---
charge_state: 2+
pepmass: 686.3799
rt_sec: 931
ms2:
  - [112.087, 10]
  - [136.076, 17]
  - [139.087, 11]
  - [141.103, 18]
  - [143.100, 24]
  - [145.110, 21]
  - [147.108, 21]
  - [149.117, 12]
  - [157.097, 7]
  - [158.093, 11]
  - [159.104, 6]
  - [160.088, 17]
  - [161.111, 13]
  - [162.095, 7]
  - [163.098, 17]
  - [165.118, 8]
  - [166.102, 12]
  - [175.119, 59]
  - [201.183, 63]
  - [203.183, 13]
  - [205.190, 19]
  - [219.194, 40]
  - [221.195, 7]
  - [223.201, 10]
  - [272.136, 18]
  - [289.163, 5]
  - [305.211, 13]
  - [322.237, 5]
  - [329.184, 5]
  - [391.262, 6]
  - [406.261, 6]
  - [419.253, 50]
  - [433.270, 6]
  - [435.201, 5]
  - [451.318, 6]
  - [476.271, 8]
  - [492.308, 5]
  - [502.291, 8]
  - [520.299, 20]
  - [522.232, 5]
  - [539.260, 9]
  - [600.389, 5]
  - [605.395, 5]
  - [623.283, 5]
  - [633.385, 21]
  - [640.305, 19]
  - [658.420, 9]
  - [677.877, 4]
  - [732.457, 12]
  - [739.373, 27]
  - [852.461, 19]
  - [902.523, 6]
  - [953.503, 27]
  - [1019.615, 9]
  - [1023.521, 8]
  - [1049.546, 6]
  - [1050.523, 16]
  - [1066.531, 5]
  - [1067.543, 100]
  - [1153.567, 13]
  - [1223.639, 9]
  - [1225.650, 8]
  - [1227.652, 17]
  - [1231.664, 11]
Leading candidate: (itraq8)-NTIVTSYNR
Reliability: 99%
Modifications: an iTRAQ 8-plex tag on the N-terminus; Elemental formula: C52[13C]7H98N17[15N]O19; Theoretical neutral mass: 1370.7461 Da; Error: -0.6 ppm; Bonds covered: 7 of 8; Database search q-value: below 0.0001; Taxon: Acanthochromis polyacanthus; Observed mass: 1370.745 Da
Ions assigned: 112.09 (immonium R-NH3) | 136.08 (immonium Y) | 158.09 (y1-NH3) | 175.12 (y1) | 272.14 (y2-NH3) | 289.16 (y2) | 305.21 (whole tag) | 391.26 (a1) | 419.25 (b1) | 435.20 (y3-NH3) | 492.31 (a2) | 502.29 (b2-H2O) | 520.30 (b2) | 522.23 (y4-NH3) | 539.26 (y4) | 605.40 (a3) | 623.28 (y5-NH3) | 633.39 (b3) | 640.31 (y5) | 677.88 (parent-NH3^2) | 732.46 (b4) | 739.37 (y6) | 852.46 (y7) | 902.52 (b6-H2O) | 953.50 (y8)

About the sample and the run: The sample material stems from Acanthochromis polyacanthus. Conditions of this sample: material: whole brain; time: juvenile, 5 weeks old; extract: protein, tryptic peptides, SCX fractionated; mixed channels: control and elevated CO2 (short-term, long-term, inter-generational) for sensitive and tolerant parental phenotypes. The proteins underwent trypsin digestion. Data were collected on Q Exactive HF.